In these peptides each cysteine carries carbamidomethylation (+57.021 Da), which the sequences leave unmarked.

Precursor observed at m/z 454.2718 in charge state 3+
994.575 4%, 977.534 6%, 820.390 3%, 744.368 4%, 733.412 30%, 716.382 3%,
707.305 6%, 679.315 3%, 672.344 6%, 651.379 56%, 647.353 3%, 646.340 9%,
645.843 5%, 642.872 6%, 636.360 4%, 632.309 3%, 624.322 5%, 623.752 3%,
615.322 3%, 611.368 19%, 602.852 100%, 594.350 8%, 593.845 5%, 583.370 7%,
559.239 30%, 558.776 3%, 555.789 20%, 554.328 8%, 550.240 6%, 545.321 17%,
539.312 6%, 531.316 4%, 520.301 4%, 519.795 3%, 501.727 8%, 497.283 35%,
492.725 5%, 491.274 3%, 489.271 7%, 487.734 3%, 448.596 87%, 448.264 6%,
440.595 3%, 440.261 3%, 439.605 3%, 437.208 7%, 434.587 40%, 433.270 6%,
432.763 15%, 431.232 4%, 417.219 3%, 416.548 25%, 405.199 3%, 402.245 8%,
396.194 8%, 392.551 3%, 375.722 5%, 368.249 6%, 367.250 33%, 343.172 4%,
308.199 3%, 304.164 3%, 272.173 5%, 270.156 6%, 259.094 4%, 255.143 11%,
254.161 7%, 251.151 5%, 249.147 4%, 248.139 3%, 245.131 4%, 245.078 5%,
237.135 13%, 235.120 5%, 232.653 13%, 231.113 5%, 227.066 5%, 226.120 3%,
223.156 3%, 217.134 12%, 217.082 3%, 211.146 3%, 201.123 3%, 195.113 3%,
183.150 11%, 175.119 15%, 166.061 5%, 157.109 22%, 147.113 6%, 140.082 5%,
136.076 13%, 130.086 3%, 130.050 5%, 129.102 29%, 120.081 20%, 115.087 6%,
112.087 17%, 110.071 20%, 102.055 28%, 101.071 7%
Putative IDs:
  RPIPFPRPQPR [99%]
Formula: C63H101N21O13; Calculated monoisotopic mass: 1359.7888 Da; Share of listed intensity explained: 52%; Backbone bonds with an ion: 8 of 10; Precursor neutral mass: 1359.794 Da
Labelled peaks:
Q immonium 101.07
R-NH3 immonium 112.09
F immonium 120.08
y1-H2O 157.11
y1 175.12
internal-PI-CO 183.15
internal-PI 211.15
internal-PF-CO 217.13
internal-PQ 226.12
b4 2+ 232.65
b2-NH3 237.14
internal-PF 245.13
y4 2+ 249.15
b2 254.16
y2-NH3 255.14
y2 272.17
internal-PIP 308.20
b3 367.25
y6 2+ 375.72
b7 2+ 432.76
p-H2O 3+ 448.26
p-NH3 3+ 448.60
y8-NH3 2+ 489.27
y4 497.28
b9 2+ 545.32
y9 2+ 554.33
a5 583.37
b10 2+ 593.85
b5-NH3 594.35
y10 2+ 602.85
b5 611.37
y5-NH3 636.36
y6-NH3 733.41
y8-NH3 977.53
y8 994.58

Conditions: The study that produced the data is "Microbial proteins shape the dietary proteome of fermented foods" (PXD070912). The sample: material: tempeh; extract: SDS lysate, S-Trap tryptic peptides. Enzyme used for proteolysis: trypsin. Fragmentation by HCD; spectra measured on Orbitrap Exploris 480.